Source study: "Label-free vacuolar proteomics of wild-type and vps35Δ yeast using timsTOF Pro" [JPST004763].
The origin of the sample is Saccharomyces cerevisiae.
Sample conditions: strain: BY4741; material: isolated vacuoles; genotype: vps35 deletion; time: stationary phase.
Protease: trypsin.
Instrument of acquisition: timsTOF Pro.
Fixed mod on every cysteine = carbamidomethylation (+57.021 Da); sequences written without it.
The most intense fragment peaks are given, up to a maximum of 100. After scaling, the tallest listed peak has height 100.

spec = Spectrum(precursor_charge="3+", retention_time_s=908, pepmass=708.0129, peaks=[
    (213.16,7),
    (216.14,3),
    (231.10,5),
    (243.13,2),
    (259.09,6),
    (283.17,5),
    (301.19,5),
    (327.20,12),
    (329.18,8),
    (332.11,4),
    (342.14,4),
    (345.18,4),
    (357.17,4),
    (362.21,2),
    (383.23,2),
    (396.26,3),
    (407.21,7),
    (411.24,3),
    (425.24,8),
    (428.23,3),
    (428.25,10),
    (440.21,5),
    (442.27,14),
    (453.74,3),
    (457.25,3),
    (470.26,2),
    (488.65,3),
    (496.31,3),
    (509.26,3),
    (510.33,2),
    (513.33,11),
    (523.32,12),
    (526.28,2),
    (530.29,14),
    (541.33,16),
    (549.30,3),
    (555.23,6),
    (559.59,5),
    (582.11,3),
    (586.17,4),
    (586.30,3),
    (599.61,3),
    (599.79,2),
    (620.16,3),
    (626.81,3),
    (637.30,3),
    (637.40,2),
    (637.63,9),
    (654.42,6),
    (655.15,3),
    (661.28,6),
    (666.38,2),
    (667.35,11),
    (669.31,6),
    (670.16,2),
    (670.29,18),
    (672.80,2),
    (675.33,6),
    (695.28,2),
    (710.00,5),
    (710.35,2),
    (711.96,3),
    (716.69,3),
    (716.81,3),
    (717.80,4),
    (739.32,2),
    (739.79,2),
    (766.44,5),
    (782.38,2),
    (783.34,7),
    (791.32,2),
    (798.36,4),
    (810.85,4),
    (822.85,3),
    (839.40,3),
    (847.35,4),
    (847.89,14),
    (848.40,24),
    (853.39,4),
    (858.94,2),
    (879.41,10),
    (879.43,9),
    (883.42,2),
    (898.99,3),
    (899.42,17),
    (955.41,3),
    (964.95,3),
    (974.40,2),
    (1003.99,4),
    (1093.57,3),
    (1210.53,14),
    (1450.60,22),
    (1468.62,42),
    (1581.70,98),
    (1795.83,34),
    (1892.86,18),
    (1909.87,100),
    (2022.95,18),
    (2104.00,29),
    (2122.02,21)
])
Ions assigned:
  1909.87 y(17)+
  1581.70 y(14)+
  1468.62 y(13)+
  1795.83 y(16)+
  848.40 y(15)++ iso1
  1450.60 y(13)-H2O+
  2122.02 p+
  2022.95 y(18)+
  1892.86 y(17)-NH3+
  670.29 y(12)++
  541.33 b(5)+
  530.29 y(5)+
  442.27 LNTL internal
  1210.53 y(11)+
  847.89 y(15)++
  327.20 b(3)+
  523.32 b(5)-H2O+
  667.35 y(6)+
  428.25 b(4)+
  879.43 y(8)+
  329.18 LNT internal
  213.16 b(2)+
  654.42 b(6)+
  259.09 EE internal
  661.28 y(12)-H2O++
  440.21 y(8)++
  301.19 y(3)-H2O+
  637.30 y(17)+++
  782.38 y(7)+
  243.13 LE internal
Proposed peptide: VLNTLLEETDDPDHPNTAK
Confidence in the match: 0.99
PTMs: none; Chemical formula: C90H144N24O35; Mass error: -2.7 ppm; Backbone bonds with an ion: 12 of 18; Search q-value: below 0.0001; Measured neutral mass: 2121.017 Da; Residues the ladder does not order: T9-D11, P15-K19